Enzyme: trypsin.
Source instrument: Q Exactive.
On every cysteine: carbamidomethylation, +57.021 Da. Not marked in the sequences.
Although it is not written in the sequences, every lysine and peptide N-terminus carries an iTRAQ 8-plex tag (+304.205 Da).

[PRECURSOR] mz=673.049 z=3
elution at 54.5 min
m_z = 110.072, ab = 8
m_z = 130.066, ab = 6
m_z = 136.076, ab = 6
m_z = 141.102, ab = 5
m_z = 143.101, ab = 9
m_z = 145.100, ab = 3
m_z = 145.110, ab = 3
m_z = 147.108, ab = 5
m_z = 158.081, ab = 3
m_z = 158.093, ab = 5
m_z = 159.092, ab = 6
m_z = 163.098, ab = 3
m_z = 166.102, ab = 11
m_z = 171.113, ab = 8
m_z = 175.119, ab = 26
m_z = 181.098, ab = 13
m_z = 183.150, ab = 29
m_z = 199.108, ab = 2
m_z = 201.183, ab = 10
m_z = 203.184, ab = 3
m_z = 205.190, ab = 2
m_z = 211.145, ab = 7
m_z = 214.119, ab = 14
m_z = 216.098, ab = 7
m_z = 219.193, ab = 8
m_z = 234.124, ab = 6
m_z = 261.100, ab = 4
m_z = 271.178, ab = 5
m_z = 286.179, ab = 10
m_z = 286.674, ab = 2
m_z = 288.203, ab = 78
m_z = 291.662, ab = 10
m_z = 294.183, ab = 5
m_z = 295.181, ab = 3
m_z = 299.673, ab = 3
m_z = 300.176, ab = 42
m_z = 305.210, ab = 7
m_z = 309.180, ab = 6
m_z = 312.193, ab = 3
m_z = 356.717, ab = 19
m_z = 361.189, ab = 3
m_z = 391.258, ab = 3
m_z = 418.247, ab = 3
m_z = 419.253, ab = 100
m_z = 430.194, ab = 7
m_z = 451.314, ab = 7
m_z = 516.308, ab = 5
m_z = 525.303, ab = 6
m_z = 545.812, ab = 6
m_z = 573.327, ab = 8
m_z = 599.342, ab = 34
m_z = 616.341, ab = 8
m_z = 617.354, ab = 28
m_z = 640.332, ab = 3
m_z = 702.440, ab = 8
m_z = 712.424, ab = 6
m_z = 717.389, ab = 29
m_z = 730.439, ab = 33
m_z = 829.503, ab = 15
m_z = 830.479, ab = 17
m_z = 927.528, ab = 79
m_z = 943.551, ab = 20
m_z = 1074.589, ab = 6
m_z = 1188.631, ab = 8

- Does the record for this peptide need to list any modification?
  No, none.

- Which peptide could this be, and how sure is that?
  1) NPTIVNFPITNVDLR: very high, 99%

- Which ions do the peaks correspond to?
  419.253 b_1, 927.528 y_8, 288.203 y_2, 599.342 b_3-H2O, 730.439 b_4, 183.150 int PI-CO, 717.389 y_6, 617.354 b_3, 175.119 y_1, 943.551 b_6, 830.479 y_7, 829.503 b_5, 214.119 int VN, 181.098 int PT-H2O, 702.440 a_4, 616.341 y_5, 1188.631 y_10, 171.113 int PT-CO, 211.145 int PI, 305.210 whole tag, 216.098 int TN, 430.194 int TNVD, 1074.589 y_9, 525.303 int PTIVN, 712.424 b_4-H2O, 271.178 y_2-NH3, 294.183 int PTI-H2O, 516.308 b_2, 158.093 y_1-NH3, 391.258 a_1, 361.189 int VNF, 312.193 int PTI, 640.332 int PITNVD, 299.673 y_5-H2O^2, 199.108 int PT

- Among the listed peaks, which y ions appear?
  y1, y2, y5, y6, y7, y8, y9 and y10.

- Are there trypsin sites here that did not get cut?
  Count: 0.